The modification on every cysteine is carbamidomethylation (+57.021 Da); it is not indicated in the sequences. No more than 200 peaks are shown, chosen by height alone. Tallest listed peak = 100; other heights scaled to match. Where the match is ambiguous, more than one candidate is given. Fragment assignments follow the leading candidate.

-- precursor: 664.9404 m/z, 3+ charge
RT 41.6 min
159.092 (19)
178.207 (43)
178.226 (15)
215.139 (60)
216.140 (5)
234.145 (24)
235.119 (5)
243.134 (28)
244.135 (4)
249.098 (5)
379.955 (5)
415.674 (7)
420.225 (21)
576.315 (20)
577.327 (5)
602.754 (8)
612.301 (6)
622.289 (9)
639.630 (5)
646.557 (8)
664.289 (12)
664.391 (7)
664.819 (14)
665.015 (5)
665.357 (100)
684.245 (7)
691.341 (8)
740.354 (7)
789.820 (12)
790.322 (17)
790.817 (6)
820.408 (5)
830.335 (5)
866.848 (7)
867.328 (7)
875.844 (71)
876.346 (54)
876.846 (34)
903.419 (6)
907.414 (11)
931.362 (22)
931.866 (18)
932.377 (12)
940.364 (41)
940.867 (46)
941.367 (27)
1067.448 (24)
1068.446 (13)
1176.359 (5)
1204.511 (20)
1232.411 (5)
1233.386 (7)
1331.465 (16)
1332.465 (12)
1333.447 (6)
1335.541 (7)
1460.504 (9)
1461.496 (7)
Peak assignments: 234.145 = y2 +SK, 420.225 = y3 +W, 576.315 = y5 +GV, 691.341 = y6 +D, 907.414 = y8 +SE, 1067.448 = y9 +C, 1204.511 = y10 +H, 602.754 = y10^2, 1335.541 = y11 +M, 789.820 = y13^2 +NE, 875.844 = y15^2 +GD, 940.364 = y16^2 +E, 243.134 = b2 +IE, 867.328 = y15-NH3^2, 931.362 = y16-H2O^2, 215.139 = a2, 159.092 = immonium W, 216.140 = a2 isotope, 244.135 = b2 isotope, 790.322 = y13^2 isotope, 790.817 = y13^2 2nd isotope, 876.346 = y15^2 isotope, 876.846 = y15^2 2nd isotope, 931.866 = y16-H2O^2 isotope, 940.867 = y16^2 isotope, 941.367 = y16^2 2nd isotope, 1068.446 = y9 isotope
Peptide: IEGDNEMHCSEDGVWSK
Chance of being right: 0.99
Elemental formula: C81H121N23O32S2
Monoisotopic mass: 1991.7989 Da
Precursor error: +0.2 ppm
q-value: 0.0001
Precursor neutral mass: 1991.799 Da

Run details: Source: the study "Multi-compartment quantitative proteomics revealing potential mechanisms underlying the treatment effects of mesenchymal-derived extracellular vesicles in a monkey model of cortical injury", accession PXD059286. The sample material stems from Macaca mulatta. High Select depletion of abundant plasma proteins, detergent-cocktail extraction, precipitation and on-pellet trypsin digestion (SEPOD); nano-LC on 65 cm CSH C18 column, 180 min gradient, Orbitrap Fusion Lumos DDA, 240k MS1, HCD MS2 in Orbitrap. The sample: material: depleted plasma; health: cortical injury of primary motor cortex; time: 14 days after injury (before second infusion). Proteolysis: trypsin. Instrument: Orbitrap Fusion Lumos, HCD.